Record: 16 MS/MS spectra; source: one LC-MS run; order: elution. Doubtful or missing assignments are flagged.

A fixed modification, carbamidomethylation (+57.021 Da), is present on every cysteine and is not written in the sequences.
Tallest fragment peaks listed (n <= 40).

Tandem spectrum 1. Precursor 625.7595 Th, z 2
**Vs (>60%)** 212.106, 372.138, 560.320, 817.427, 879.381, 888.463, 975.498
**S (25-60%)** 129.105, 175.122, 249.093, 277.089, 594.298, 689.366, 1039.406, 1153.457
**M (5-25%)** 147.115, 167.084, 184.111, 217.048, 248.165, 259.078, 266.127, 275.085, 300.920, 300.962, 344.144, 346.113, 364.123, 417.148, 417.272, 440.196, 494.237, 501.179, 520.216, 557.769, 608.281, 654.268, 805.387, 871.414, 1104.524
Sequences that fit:
- PNCPQCDMTK: 99%
Chemical formula: C48H79N15O18S3 | Calculated mass: 1249.4890 Da | Cleavages seen: 7 of 9 | Residues the ladder does not order: P4-Q5, D7-M8
Explained peaks: y1 +K (147.12), y2 +T (248.17), y4 +DM (494.24), y5 +C (654.27), y7 +PQ (879.38), y7^2+ (440.20), y8 +C (1039.41), y8^2+ (520.22), y9 +N (1153.46), b2 +PN (212.11), b3 +C (372.14), y1-18 (129.11), a2 (184.11), a3 (344.14), internal PQCD (501.18)

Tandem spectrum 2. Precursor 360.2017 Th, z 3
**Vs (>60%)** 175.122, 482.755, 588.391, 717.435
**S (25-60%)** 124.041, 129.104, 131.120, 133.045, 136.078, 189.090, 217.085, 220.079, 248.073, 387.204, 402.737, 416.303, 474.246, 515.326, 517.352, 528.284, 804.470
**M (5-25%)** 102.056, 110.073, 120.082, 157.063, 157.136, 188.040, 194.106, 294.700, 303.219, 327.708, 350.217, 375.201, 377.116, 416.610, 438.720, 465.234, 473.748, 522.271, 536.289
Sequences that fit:
- ICSEATLKR with an M+1 precursor: 99%
Chemical formula: C44H80N14O15S | Calculated mass: 1076.5648 Da | Cleavages seen: 8 of 8 | Residues the ladder does not order: none
Explained peaks: y1 +R (175.12), y2 +K (303.22), y3 +L (416.30), y4 +T (517.35), y5 +A (588.39), y5^2+ (294.70), y6 +E (717.44), y7 +S (804.47), y7^2+ (402.74), y8^2+ +C (482.76), y6-18^2+ (350.22), y8-18^2+ (473.75), y8-17^2+ (474.25), internal SE-28 (189.09), internal SE (217.09), internal CS-28 (220.08), internal CS (248.07), internal CSE (377.12), immonium E (102.06), immonium C(cam) (133.05)

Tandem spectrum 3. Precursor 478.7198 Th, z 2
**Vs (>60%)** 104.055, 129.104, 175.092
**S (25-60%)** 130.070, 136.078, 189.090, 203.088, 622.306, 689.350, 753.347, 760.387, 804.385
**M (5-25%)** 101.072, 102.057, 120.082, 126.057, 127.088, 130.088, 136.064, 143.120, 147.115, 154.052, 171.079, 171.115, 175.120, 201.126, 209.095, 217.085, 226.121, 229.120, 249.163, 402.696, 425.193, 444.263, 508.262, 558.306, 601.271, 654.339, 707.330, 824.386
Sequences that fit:
- MAMNSM[+15.9949]VR with an M+1 precursor: 99%
Chemical formula: C36H66N12O12S3 | Calculated mass: 954.4085 Da | Cleavages seen: 5 of 7 | Residues the ladder does not order: S5-V7
Explained peaks: y1 +R (175.12), y4 +SM[+15.9949]V (508.26), y5 +N (622.31), y6 +M (753.35), y7 +A (824.39), b2 +MA (203.09), y4-64 (444.26), y5-64 (558.31), y6-64 (689.35), y7-64 (760.39), a2 (175.09), immonium M (104.06)

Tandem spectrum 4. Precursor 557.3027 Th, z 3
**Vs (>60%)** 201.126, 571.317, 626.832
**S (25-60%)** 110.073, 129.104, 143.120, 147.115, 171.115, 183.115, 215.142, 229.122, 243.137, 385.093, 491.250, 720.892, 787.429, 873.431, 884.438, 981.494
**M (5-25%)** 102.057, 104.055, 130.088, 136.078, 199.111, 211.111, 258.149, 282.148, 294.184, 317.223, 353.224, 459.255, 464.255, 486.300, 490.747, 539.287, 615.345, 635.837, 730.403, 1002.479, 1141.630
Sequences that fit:
- EVAVEPEKTEAPIEK with an M+1 precursor: 90%
Chemical formula: C73H121N17O27 | Calculated mass: 1667.8618 Da | Cleavages seen: 6 of 14 | Residues the ladder does not order: E1-V2, A3-V4, P6-K8, T9-A11, P12-E14
Explained peaks: y1 +K (147.12), y4 +PIE (486.30), y7 +TEA (787.43), y10 +PEK (1141.63), y10^2+ (571.32), y11^2+ +E (635.84), y13^2+ +AV (720.89), b2 +EV (229.12), y1-18 (129.10), y1-17 (130.09), y2-18 (258.15), y11-18^2+ (626.83), b2-18 (211.11), b3-18 (282.15), a1 (102.06), a2 (201.13), internal VA-28 (143.12), internal VA (171.12), internal IE-28 (215.14), internal IE (243.14)

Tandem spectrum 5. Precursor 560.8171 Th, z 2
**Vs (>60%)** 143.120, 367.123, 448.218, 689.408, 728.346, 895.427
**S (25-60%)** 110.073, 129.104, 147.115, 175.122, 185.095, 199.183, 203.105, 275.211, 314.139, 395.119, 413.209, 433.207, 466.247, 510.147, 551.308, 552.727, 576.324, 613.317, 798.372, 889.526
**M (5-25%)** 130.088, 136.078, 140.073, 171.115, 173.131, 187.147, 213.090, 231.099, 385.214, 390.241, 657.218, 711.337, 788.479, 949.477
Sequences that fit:
- ETTVIWDKK with an M+1 precursor: 99%
Chemical formula: C51H82N12O16 | Calculated mass: 1118.5972 Da | Cleavages seen: 7 of 8 | Residues the ladder does not order: E1-T2
Explained peaks: y1 +K (147.12), y2 +K (275.21), y3 +D (390.24), y4 +W (576.32), y5 +I (689.41), y6 +V (788.48), y7 +T (889.53), b2 +ET (231.10), y1-18 (129.10), y1-17 (130.09), b2-18 (213.09), b3-18 (314.14), b4-18 (413.21), a2 (203.11), parent-18^2+ (551.31)

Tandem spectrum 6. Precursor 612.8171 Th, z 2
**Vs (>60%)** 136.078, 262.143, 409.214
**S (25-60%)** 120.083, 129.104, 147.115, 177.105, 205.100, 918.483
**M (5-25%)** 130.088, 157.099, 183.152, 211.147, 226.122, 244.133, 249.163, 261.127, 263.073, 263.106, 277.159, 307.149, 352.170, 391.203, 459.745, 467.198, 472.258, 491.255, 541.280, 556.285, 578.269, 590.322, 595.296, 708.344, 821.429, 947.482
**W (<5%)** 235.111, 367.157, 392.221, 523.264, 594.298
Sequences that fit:
- AAYPINAMGTSK with an M+1 precursor: 99%
Chemical formula: C53H86N14O17S | Calculated mass: 1222.6016 Da | Cleavages seen: 8 of 11 | Residues the ladder does not order: G9-S11
Explained peaks: y1 +K (147.12), y4 +GTS (392.22), y5 +M (523.26), y6 +A (594.30), y7 +N (708.34), y8 +I (821.43), y9 +P (918.48), y9^2+ (459.75), y10^2+ +Y (541.28), y1-18 (129.10), y1-17 (130.09), immonium Y (136.08), y6 13C (595.30)

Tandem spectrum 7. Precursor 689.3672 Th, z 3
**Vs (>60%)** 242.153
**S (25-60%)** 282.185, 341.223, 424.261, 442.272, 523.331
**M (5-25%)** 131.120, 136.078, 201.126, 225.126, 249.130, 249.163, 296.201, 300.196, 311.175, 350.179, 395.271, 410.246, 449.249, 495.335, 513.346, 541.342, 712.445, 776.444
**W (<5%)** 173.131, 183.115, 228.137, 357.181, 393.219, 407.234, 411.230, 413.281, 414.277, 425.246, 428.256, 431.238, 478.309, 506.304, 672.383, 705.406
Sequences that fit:
- IYSDGKVETIDMPAANVLK with an M+2 precursor: 35%
- IYSDGKVETIDMPAAN[+0.9840]VLK with an M+1 precursor: 20%
- none of these: 45%
A deamidated peptide is hard to tell from a heavier isotope of the unmodified one.
Explained peaks for the leading candidate: y7 (712.45), a2 (249.16), immonium Y (136.08)

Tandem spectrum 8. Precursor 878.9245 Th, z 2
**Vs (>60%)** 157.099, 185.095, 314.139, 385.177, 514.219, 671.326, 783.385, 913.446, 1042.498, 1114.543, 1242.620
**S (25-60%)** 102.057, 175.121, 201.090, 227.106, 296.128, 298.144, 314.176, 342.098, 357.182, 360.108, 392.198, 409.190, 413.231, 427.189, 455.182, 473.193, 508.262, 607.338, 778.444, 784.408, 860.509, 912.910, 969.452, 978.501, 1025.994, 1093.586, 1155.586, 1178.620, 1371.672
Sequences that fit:
- SPEAESLEELYVM[+15.9949]SR with an M+1 precursor: 99%
Chemical formula: C74H118N18O29S | Calculated mass: 1754.8033 Da | Cleavages seen: 11 of 14 | Residues the ladder does not order: S1-P2, M13-S14
Explained peaks: y1 +R (175.12), y3 +M[+15.9949]S (409.19), y4 +V (508.26), y5 +Y (671.33), y6 +L (784.41), y8 +EE (1042.50), y9 +L (1155.59), y10 +S (1242.62), y11 +E (1371.67), b2 +SP (185.10), b3 +E (314.14), b4 +A (385.18), b5 +E (514.22), y8-64 (978.50), y10-64 (1178.62), b3-18 (296.13), a2 (157.10), a4 (357.18), internal EA (201.09), internal PE (227.11), internal PEA (298.14), internal PEAE (427.19), immonium E (102.06)

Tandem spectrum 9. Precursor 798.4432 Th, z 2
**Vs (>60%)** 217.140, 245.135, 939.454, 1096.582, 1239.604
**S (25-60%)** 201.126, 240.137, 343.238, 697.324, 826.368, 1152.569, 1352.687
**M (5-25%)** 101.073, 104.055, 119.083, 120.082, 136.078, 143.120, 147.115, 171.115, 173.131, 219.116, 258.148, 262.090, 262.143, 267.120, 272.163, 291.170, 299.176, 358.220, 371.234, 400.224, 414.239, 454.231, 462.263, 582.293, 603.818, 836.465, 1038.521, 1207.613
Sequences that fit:
- VTGIQPYGAFVSLDK with an M+1 precursor: 99%
Chemical formula: C74H115N17O22 | Calculated mass: 1593.8403 Da | Cleavages seen: 8 of 14 | Residues the ladder does not order: V1-T2, P6-Y7, G8-V11, S12-L13
Explained peaks: y1 +K (147.12), y2 +D (262.14), y4 +SL (462.26), y8 (836.47), y10 +PY (1096.58), b2 +VT (201.13), b3 +G (258.15), b4 +I (371.23), y11-17 (1207.61), y11-18^2+ (603.82), b3-18 (240.14), a2 (173.13), a4 (343.24), internal TGI (272.16), internal GIQ (299.18), internal TGIQ (400.22), immonium Q (101.07), immonium F (120.08), immonium Y (136.08)

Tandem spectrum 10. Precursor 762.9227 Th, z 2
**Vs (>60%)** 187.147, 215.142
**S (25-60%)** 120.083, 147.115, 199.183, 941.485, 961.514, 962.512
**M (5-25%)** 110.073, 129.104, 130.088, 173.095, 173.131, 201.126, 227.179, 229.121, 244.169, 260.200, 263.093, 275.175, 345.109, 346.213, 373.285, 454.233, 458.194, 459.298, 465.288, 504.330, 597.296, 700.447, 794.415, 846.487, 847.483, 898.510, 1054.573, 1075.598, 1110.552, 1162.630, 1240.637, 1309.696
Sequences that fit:
- TIFSLDM[+15.9949]GALIAGAK with an M+1 precursor: 99%
Chemical formula: C68H114N16O21S | Calculated mass: 1522.8065 Da | Cleavages seen: 10 of 14 | Residues the ladder does not order: T1-I2, G8-L10, G13-A14
Explained peaks: y1 +K (147.12), y3 +GA (275.18), y4 +A (346.21), y5 +I (459.30), y8 +GAL (700.45), y9 +M[+15.9949] (847.48), y10 +D (962.51), y11 +L (1075.60), y12 +S (1162.63), y13 +F (1309.70), b2 +TI (215.14), y1-18 (129.10), y1-17 (130.09), y2-17 (201.13), y10-64 (898.51), a2 (187.15), internal LI-28 (199.18), internal LI (227.18), internal LD (229.12), immonium F (120.08)

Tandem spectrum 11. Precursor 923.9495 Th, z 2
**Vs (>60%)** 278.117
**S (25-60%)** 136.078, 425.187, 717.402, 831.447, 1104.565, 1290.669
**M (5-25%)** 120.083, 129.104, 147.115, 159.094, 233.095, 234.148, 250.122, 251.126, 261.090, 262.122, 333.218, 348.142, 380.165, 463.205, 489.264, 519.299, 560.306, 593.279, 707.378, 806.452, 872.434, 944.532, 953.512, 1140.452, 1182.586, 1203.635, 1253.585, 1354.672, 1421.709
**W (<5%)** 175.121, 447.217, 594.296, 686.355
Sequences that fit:
- YNFMSVCINPTWVSK with an M+1 precursor: 99%
Chemical formula: C84H124N20O23S2 | Calculated mass: 1844.8590 Da | Cleavages seen: 12 of 14 | Residues the ladder does not order: Y1-N2, P10-T11
Explained peaks: y1 +K (147.12), y2 +S (234.15), y3 +V (333.22), y4 +W (519.30), y6 +PT (717.40), y7 +N (831.45), y8 +I (944.53), y9 +C (1104.57), y10 +V (1203.64), y11 +S (1290.67), y12 +M (1421.71), b2 +YN (278.12), b3 +F (425.19), y1-18 (129.10), b2-17 (261.09), a2 (250.12), internal NF (262.12), immonium F (120.08), immonium Y (136.08), immonium W (159.09)

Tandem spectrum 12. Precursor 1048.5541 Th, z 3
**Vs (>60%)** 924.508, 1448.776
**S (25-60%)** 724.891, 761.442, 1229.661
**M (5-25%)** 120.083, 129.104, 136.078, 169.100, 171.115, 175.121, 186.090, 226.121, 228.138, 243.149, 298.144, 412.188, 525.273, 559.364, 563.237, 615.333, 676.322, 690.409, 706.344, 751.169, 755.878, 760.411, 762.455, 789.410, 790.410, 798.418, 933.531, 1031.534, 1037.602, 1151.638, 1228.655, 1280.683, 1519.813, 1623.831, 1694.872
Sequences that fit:
- VAGVDIQHIGDAGYGGLAPAENIYAMSLAIR with an M+1 precursor: 90%
Chemical formula: C139H220N38O43S | Calculated mass: 3141.5917 Da | Cleavages seen: 14 of 30 | Residues the ladder does not order: V1-A2, V4-I9, G10-G16, P19-A20, S27-I30
Explained peaks: y1 +R (175.12), y5 (559.36), y6 +M (690.41), y7 +A (761.44), y8 +Y (924.51), y9 +I (1037.60), y10 +N (1151.64), y11 +E (1280.68), y13 +PA (1448.78), y13^2+ (724.89), y14 +A (1519.81), y14^2+ (760.41), b2 +VA (171.12), b3 +G (228.14), b9 (933.53), b16^2+ (755.88), b17 +L (1623.83), b18 +A (1694.87), internal AP (169.10), internal PAE (298.14), internal PAEN (412.19), internal PAENI (525.27), immonium Y (136.08)

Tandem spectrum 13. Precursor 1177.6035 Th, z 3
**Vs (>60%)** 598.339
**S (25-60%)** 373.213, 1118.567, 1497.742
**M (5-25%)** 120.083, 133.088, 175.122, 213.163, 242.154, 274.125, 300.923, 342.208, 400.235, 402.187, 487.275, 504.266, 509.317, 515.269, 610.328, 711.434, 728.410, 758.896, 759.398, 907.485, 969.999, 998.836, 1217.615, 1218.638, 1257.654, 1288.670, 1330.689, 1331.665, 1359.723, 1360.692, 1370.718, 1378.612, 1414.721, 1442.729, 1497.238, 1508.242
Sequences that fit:
- AAVCLMGSPEPIQFSHW[+15.9949]LLSSSWAEGLSVPEK with an M+1 precursor: 20%
- AAVCLMGSPEPIQFSHWLLSSSW[+15.9949]AEGLSVPEK with an M+1 precursor: 20%
- none of these: 60%
Localization is not certain.
Explained peaks for the leading candidate: y3 +PEK (373.21), y22^2+ (1257.65), y26^2+ (1442.73), y27^2+ +M (1508.24), b3 +AAV (242.15), b4 +C (402.19), b5 +L (515.27), a5 (487.28), immonium F (120.08)

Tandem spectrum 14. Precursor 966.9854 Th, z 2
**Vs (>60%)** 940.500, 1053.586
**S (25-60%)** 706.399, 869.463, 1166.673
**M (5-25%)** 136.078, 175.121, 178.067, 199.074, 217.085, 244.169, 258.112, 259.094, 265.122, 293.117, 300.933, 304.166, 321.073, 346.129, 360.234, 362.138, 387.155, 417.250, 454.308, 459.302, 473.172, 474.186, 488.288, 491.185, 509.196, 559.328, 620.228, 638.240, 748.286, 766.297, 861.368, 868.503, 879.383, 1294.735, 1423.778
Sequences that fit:
- EYSEEQILAYFAALER with an M+1 precursor: 99%
Chemical formula: C88H130N20O29 | Calculated mass: 1930.9313 Da | Cleavages seen: 13 of 15 | Residues the ladder does not order: E1-Y2, S3-E4
Explained peaks: y1 +R (175.12), y2 +E (304.17), y3 +L (417.25), y4 +A (488.29), y5 +A (559.33), y6 +F (706.40), y7 +Y (869.46), y8 +A (940.50), y9 +L (1053.59), y10 +I (1166.67), y11 +Q (1294.74), y12 +E (1423.78), b2 +EY (293.12), b4 +SE (509.20), b5 +E (638.24), b6 +Q (766.30), b7 +I (879.38), b3-18 (362.14), b4-18 (491.19), b5-18 (620.23), b6-18 (748.29), b7-18 (861.37), a2 (265.12), internal SE-18 (199.07), internal SE (217.09), internal EQ (258.11), internal EE (259.09), internal SEE (346.13), internal EEQ (387.16), internal SEEQ (474.19), immonium Y (136.08)

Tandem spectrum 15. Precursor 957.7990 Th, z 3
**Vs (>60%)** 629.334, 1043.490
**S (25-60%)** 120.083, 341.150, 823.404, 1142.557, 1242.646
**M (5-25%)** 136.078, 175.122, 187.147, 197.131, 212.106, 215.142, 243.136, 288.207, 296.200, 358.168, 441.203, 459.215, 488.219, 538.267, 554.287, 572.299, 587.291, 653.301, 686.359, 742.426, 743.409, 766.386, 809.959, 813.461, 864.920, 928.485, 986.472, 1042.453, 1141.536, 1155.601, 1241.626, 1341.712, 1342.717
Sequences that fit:
- MEADYVGYLVPNEFVVGYGLDYAER with an M+2 precursor: 90%
Chemical formula: C132H189N29O41S | Calculated mass: 2868.3316 Da | Cleavages seen: 11 of 24 | Residues the ladder does not order: M1-L9, P11-F14, Y22-E24
Explained peaks: y1 +R (175.12), y4 +YAE (538.27), y5 +D (653.30), y6 +L (766.39), y7 +G (823.40), y8 +Y (986.47), y9 +G (1043.49), y10 +V (1142.56), y11 +V (1241.63), y15^2+ (864.92), b9 (1042.45), b10 +V (1141.54), y3-17 (358.17), internal VP (197.13), internal PN (212.11), internal PNE (341.15), internal PNEF (488.22), internal PNEFV (587.29), internal PNEFVV (686.36), immonium F (120.08), immonium Y (136.08)

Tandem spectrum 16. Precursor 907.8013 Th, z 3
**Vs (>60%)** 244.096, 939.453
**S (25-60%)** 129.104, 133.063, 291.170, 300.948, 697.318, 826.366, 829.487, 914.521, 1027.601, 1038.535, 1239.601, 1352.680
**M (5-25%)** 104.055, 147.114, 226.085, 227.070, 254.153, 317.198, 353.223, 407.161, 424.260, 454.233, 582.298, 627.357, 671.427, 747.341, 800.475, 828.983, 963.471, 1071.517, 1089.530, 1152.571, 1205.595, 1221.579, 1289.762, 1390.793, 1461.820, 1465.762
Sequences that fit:
- DQYGTTVLQTM[+15.9949]LLSNVLEDQYGSK with an M+2 precursor: 90%
Chemical formula: C117H187N29O43S | Calculated mass: 2718.3058 Da | Cleavages seen: 13 of 23 | Residues the ladder does not order: D1-Q2, G4-M11, N15-V16, G22-S23
Explained peaks: y1 +K (147.11), y3 +GS (291.17), y4 +Y (454.23), y5 +Q (582.30), y6 +D (697.32), y7 +E (826.37), y8 +L (939.45), y10 +NV (1152.57), y11 +S (1239.60), y12 +L (1352.68), y13 +L (1465.76), b2 +DQ (244.10), b3 +Y (407.16), y1-18 (129.10), y11-18 (1221.58), b2-18 (226.09), b2-17 (227.07), b7-18 (747.34), b10-18 (1089.53), immonium M (104.06)

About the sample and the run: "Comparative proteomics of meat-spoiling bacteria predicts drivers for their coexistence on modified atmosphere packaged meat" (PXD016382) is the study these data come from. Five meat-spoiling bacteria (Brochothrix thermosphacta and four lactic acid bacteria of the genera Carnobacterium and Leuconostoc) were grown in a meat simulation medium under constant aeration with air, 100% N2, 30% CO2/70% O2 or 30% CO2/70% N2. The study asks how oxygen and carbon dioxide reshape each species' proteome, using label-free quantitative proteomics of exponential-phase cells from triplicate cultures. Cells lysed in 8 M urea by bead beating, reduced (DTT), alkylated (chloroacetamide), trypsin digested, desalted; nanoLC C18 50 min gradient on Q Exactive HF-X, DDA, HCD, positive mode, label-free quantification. The proteins had been digested by trypsin. Data were collected with HCD fragmentation on Q Exactive HF-X.